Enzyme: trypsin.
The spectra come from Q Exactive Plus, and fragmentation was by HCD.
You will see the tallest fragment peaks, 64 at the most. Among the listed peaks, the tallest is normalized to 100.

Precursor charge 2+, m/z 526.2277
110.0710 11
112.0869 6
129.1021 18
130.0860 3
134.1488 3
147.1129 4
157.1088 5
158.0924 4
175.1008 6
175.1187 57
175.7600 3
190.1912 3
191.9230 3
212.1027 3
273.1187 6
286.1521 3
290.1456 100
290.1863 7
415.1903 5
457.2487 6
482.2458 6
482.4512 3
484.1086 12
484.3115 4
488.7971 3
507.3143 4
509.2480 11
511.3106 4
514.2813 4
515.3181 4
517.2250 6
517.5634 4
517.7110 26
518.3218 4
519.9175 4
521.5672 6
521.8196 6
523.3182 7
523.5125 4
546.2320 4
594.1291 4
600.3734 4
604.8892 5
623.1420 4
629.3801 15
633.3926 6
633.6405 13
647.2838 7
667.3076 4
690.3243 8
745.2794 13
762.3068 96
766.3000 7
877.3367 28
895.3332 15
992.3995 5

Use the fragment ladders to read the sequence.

For the precursor at m/z 526.2277 in charge state 2+, the neutral mass is 1050.441 Da.

In the y series, reading runs from the C-terminus and begins at water plus a proton (19.018):
y1 175.1187: +156.1009 = R
y2 290.1456: +115.0269 = D
y? 766.3000: +476.1544 = an unresolved gap
y? 895.3332: +129.0332 = E
Gap between the last y ion and the whole peptide (MH+): 156.11 = R

Here is the b series, read from the N-terminus and starting from a proton (1.007):
b2 286.1521: +285.1448 = possibly E + R, or V + W (order not shown)
b3 415.1903: +129.0382 = E
b4 546.2320: +131.0417 = M
b5 647.2838: +101.0518 = T
b6 762.3068: +115.0230 = D
b7 877.3367: +115.0299 = D
From the final b ion to the whole peptide (MH+ minus water): 156.10 = R

REEMTDDR matches; calculated mass 1050.440 Da.

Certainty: 99%
Peak assignments: [(112.0869, "imm R-NH3"), (157.1088, "y1-H2O"), (158.0924, "y1-NH3"), (175.1187, "y1"), (273.1187, "y2-NH3"), (286.1521, "b2"), (290.1456, "y2"), (415.1903, "b3"), (517.2250, "p-H2O^2+"), (517.7110, "p-NH3^2+"), (546.2320, "b4"), (647.2838, "b5"), (745.2794, "b6-NH3"), (762.3068, "b6"), (766.3000, "y6"), (877.3367, "b7"), (895.3332, "y7")]